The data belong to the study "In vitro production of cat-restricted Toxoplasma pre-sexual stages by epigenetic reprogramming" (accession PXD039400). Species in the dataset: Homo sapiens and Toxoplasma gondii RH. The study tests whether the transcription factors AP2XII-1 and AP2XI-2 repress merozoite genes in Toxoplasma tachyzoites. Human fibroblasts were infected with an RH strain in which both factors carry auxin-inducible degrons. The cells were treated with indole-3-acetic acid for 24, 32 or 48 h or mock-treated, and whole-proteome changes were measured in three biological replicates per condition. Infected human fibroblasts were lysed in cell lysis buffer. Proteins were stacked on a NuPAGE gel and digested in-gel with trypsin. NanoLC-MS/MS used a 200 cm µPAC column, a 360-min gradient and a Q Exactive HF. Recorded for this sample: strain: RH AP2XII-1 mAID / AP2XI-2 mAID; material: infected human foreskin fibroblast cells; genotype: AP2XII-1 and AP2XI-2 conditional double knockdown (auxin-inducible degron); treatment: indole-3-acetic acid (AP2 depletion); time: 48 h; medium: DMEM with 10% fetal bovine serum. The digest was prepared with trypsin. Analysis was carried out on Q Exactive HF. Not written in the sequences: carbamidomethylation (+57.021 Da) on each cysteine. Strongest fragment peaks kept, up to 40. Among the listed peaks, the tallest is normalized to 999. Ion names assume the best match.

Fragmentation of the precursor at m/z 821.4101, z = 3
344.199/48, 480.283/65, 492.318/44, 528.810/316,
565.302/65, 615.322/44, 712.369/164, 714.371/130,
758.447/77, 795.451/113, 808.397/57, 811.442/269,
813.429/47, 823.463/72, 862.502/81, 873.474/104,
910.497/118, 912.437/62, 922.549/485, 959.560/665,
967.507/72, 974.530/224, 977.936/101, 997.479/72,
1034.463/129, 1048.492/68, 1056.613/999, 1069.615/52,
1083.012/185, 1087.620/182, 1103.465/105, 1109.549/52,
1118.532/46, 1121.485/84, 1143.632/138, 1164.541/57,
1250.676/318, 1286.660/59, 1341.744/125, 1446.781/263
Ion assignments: 344.199: b3-H2O, 480.283: y9^2, 492.318: y4, 528.810: y10^2, 565.302: int. PPGDVV, 862.502: y8, 959.560: y9, 1056.613: y10, 1103.465: b11-H2O, 1121.485: b11, 1143.632: y11, 1341.744: y13
Plausible peptides:
- ITFAGEGDQDSPTSPPGDVVFVVK (90%)
PTMs: none
Monoisotopic mass: 2461.2013 Da
Explained intensity: 43%
Precursor neutral mass: 2461.208 Da
Residues whose order the peaks leave open: I1-S11, P12-T13, G17-V20, F21-K24